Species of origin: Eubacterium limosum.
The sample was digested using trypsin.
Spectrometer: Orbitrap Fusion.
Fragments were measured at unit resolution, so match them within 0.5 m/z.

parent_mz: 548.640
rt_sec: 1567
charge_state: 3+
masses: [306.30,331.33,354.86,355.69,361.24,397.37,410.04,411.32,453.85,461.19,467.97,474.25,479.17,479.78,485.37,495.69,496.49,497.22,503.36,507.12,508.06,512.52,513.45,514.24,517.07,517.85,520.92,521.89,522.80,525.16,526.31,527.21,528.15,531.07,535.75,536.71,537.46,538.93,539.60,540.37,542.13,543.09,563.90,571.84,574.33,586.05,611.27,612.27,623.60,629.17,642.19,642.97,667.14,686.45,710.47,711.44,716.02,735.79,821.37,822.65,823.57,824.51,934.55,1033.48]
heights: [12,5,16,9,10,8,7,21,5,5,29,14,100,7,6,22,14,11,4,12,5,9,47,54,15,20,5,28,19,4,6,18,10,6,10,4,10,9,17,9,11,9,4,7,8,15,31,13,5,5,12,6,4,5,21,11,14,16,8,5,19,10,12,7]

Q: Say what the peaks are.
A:
306.30 b6²⁺ or y5²⁺
354.86 b7²⁺
361.24 y3
411.32 b8²⁺
467.97 b9²⁺
474.25 y4
479.17 b5-H2O
497.22 b5
574.33 y10²⁺
586.05 b11²⁺
611.27 b6 or y5
710.47 y6
711.44 y6 iso1
716.02 y13²⁺
821.37 b8
823.57 y7
824.51 y7 iso1
934.55 b9

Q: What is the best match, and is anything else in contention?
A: GRPADNPLIVHIADR (prob. 0.99)